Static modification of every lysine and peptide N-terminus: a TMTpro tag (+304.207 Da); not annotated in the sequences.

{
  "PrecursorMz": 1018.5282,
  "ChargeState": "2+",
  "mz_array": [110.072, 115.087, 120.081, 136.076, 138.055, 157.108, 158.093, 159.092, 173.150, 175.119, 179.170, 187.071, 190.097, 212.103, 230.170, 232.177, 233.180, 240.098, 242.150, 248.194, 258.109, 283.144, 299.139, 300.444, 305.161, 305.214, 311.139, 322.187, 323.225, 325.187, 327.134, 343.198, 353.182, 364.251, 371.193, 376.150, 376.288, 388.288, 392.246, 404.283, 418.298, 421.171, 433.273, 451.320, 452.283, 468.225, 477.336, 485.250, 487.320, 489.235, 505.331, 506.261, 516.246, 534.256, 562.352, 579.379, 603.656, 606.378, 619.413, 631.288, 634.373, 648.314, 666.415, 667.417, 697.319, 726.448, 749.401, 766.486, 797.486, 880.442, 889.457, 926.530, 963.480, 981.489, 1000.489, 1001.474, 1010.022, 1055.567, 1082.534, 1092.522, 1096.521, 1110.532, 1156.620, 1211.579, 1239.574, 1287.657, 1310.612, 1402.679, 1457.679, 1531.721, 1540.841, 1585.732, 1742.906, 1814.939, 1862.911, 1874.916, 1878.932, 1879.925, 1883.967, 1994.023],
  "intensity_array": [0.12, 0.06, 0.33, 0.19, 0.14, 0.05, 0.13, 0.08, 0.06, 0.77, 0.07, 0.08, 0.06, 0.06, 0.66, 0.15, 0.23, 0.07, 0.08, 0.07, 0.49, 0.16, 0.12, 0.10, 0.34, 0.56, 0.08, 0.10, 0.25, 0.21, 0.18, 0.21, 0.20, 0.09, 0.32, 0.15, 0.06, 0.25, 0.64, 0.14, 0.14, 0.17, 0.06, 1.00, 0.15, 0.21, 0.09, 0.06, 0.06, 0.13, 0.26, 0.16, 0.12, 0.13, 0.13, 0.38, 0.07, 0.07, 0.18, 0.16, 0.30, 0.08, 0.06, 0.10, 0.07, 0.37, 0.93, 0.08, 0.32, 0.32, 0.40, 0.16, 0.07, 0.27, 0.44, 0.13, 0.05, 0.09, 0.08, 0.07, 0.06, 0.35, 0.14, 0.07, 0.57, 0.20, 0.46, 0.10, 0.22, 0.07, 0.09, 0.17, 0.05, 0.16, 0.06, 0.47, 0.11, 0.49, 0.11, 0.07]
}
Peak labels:
immonium F	120.08
tag ion	305.21
a1	364.25
b1	392.25
y1	451.32
a2	477.34
b2-H2O	487.32
b2	505.33
y2-NH3	562.35
y2	579.38
a3	606.38
b3	634.37
y3	726.45
b4	749.40
y4	797.49
b5	880.44
y5	926.53
b6-H2O	963.48
b6	981.49
prec-NH3++	1010.02
y6	1055.57
a7	1082.53
b7-H2O	1092.52
b7	1110.53
y7	1156.62
a8	1211.58
b8	1239.57
y8	1287.66
b9	1310.61
y9	1402.68
b10	1457.68
y10	1531.72
b11	1585.73
Top hit: SIEDMTEEAFQK [0.99]
Bonds covered: 11 of 11; Protein match: Insulin-degrading enzyme (IDE, P14735); Residues: 873-884; Residues whose order the peaks leave open: none

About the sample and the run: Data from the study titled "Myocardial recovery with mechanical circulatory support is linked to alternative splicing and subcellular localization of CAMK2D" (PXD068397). The biological source of the sample is Homo sapiens. Digest: trypsin. Acquisition instrument: Q Exactive HF-X. The software merged each recognised isotope cluster into one peak at charge 1.